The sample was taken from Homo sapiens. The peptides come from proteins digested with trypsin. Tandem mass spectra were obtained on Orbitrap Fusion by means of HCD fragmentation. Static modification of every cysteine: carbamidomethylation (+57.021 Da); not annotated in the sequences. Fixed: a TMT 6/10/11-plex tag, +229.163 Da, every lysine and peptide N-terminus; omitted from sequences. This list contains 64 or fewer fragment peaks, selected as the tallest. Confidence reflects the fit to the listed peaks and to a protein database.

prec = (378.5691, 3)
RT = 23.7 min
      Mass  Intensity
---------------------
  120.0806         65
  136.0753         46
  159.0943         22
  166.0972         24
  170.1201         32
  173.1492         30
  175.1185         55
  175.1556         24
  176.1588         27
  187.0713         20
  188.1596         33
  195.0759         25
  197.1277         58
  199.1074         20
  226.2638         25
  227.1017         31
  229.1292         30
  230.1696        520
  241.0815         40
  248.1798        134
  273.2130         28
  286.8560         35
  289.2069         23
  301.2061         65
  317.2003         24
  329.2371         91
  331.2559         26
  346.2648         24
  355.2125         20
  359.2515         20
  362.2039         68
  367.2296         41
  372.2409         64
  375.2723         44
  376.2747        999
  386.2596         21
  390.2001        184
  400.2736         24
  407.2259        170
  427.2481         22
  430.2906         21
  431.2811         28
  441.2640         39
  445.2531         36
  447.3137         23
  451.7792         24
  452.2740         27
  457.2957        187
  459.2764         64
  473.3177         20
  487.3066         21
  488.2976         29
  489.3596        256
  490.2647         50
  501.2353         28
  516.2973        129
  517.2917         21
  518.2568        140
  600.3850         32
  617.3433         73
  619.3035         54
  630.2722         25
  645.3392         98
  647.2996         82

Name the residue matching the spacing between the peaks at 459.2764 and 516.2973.
The gap comes to 57.0209. The residue that fits is glycine (G), residue mass 57.0215.

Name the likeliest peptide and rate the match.
AASGEIK
ID confidence: confident, 98%

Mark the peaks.
intact tag = 230.1696, a1 = 273.2130, b1 = 301.2061, y1-NH3 = 359.2515, b2 = 372.2409, y1 = 376.2747, a3 = 431.2811, b3-H2O = 441.2640, b3 = 459.2764, y2 = 489.3596, b4 = 516.2973, y3-H2O = 600.3850, a5 = 617.3433, b5 = 645.3392

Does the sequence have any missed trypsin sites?
Count: 0.

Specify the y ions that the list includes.
y1 and y2.

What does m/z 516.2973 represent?
It is b4 at m/z 516.2973: the first 4 residues (AASG), charge 1+.